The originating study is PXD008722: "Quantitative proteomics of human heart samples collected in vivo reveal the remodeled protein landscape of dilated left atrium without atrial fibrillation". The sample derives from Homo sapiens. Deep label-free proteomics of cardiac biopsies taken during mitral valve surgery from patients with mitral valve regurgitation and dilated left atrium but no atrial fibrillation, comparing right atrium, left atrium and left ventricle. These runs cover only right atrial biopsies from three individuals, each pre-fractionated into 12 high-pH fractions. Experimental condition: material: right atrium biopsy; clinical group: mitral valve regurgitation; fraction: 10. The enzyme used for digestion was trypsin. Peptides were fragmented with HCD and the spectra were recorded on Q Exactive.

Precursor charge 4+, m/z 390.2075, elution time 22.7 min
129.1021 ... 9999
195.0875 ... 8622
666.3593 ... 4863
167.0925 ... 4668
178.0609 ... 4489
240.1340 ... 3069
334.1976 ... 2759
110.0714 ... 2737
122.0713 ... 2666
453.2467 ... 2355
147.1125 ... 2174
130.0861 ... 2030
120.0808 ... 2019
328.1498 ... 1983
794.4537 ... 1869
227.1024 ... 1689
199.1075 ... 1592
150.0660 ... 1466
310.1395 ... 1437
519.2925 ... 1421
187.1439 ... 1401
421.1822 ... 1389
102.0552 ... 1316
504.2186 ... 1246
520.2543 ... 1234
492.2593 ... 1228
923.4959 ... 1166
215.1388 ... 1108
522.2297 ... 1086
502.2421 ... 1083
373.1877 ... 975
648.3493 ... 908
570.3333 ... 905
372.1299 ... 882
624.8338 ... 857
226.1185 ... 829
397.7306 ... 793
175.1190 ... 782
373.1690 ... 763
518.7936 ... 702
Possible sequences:
  GHPETLEKFD[-18.0106]KFK - probable, 85%
Molecular formula: C73H108N18O20; Cleavages seen: 8 of 12; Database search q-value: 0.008
Fragment annotation:
ion	m/z
y1+	147.1125
y4+	519.2925
y5+	666.3593
y6+	794.4537
y6++	397.7306
y7+	923.4959
y8++	518.7936
b2+	195.0875
b4+	421.1822
b5+	522.2297
y1-H2O+	129.1021
y1-NH3+	130.0861
y5-H2O+	648.3493
y7-H2O++	453.2467
y10-H2O++	624.8338
b5-H2O+	504.2186
a2+	167.0925
TL-CO internal	187.1439
PE-CO internal	199.1075
TL internal	215.1388
D[-18.0106]K internal	226.1185
PE internal	227.1024
PET-H2O internal	310.1395
PET internal	328.1498
KFD[-18.0106] internal	373.1877
FD[-18.0106]KF internal	520.2543
E immonium	102.0552
H immonium	110.0714
F immonium	120.0808